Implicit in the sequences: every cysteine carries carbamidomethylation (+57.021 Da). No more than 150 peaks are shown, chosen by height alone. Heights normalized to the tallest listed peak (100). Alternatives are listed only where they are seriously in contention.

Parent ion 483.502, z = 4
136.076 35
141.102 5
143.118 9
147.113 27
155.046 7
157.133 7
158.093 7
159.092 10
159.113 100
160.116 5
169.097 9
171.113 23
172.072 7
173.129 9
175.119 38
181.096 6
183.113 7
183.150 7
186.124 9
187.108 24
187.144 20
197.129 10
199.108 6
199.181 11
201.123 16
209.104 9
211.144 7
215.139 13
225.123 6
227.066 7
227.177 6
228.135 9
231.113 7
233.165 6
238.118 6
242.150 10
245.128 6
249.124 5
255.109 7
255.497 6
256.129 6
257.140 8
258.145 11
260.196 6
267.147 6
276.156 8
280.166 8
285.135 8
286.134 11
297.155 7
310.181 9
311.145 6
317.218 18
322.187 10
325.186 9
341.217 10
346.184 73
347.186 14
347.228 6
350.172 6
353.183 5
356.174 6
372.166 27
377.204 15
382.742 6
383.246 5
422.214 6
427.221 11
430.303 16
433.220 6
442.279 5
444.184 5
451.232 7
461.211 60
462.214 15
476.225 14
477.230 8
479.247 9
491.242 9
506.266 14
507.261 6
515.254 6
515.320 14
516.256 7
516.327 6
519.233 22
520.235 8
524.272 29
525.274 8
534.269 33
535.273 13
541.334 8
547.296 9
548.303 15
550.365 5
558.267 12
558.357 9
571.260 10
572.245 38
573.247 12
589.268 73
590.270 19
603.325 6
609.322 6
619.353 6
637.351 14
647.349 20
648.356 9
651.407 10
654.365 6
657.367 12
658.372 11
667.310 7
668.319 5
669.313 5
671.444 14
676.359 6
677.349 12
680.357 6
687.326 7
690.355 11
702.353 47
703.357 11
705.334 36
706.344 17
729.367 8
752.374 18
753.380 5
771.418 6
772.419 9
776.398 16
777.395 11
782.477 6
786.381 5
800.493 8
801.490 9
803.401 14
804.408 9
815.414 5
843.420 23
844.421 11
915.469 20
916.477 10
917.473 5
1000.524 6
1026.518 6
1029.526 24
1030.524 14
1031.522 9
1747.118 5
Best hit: SVYAHFPINVTLQDGNR 0.99
Calculated mass: 1929.9697 Da
Intensity explained: 51%
Backbone bonds with an ion: 11 of 16
Measured neutral mass: 1929.979 Da
Order not fixed by the main ion series: S1-V2, A4-H5, P7-I8, N9-V10, G15-N16
Explained peaks: 136.076 Y immonium, 158.093 y1-NH3, 159.113 a2, 160.116 a2 isotope, 169.097 b2-H2O, 172.072 internal GN, 173.129 internal VT-CO, 175.119 y1, 183.113 internal VT-H2O, 183.150 internal PI-CO, 187.108 b2, 187.144 internal TL-CO, 197.129 internal TL-H2O, 201.123 internal VT, 209.104 internal AH, 211.144 internal PI, 215.139 internal TL, 228.135 internal IN, 242.150 internal LQ, 245.128 internal FP, 257.140 internal HF-CO, 285.135 internal HF, 286.134 y5-H2O²⁺, 325.186 internal PIN, 346.184 y3, 347.186 y3 isotope, 350.172 b3, 356.174 internal AHF, 372.166 internal YAH, 444.184 y4-NH3, 461.211 y4, 462.214 y4 isotope, 479.247 parent-NH3⁴⁺, 519.233 internal YAHF, 520.235 internal YAHF isotope, 558.267 b5, 571.260 y5-H2O, 572.245 y5-NH3, 573.247 y5-NH3 isotope, 589.268 y5, 590.270 y5 isotope, 687.326 b6-H2O, 702.353 y6, 703.357 y6 isotope, 705.334 b6, 706.344 b6 isotope, 786.381 y7-NH3, 803.401 y7, 804.408 y7 isotope, 915.469 b8, 916.477 b8 isotope, 917.473 b8 2nd isotope

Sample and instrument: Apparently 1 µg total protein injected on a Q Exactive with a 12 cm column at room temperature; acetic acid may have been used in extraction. Digestion enzyme: trypsin. Ions fragmented via HCD.